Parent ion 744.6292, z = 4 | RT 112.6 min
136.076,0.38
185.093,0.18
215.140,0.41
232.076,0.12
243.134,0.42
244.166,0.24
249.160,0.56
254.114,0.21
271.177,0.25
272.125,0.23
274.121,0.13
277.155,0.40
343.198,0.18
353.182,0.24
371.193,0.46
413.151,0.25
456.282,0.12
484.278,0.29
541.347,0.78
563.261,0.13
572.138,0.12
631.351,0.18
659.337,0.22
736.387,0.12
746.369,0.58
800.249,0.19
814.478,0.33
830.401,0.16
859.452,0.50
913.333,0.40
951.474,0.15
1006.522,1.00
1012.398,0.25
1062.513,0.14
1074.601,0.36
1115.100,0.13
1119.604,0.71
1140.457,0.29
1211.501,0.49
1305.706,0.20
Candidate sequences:
  LESPSYAPSHQLHTPQQPYSSVPGVIR (confidence 60%)
Measured neutral mass: 2974.488 Da
Matched peaks:
136.076,0.38 "Imm-Y"
185.093,0.18 "unknown"
215.140,0.41 "a2"
232.076,0.12 "unknown"
243.134,0.42 "b2"
244.166,0.24 "unknown"
249.160,0.56 "unknown"
254.114,0.21 "int. SPS-H2O"
271.177,0.25 "y5++"
272.125,0.23 "int. SPS"
274.121,0.13 "unknown"
277.155,0.40 "unknown"
343.198,0.18 "unknown"
353.182,0.24 "unknown"
371.193,0.46 "int. SSVP"
413.151,0.25 "unknown"
456.282,0.12 "unknown"
484.278,0.29 "unknown"
541.347,0.78 "y5"
563.261,0.13 "unknown"
572.138,0.12 "unknown"
631.351,0.18 "unknown"
659.337,0.22 "unknown"
736.387,0.12 "unknown"
746.369,0.58 "unknown"
800.249,0.19 "unknown"
814.478,0.33 "y8"
830.401,0.16 "unknown"
859.452,0.50 "unknown"
913.333,0.40 "unknown"
951.474,0.15 "unknown"
1006.522,1.00 "unknown"
1012.398,0.25 "unknown"
1062.513,0.14 "unknown"
1074.601,0.36 "y10"
1115.100,0.13 "unknown"
1119.604,0.71 "unknown"
1140.457,0.29 "unknown"
1211.501,0.49 "unknown"
1305.706,0.20 "unknown"

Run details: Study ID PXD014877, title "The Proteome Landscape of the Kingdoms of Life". Experimental condition: organism: Gallus gallus; fraction: high-pH fraction 7. Protease: trypsin. Instrument: Q Exactive; fragmentation: HCD.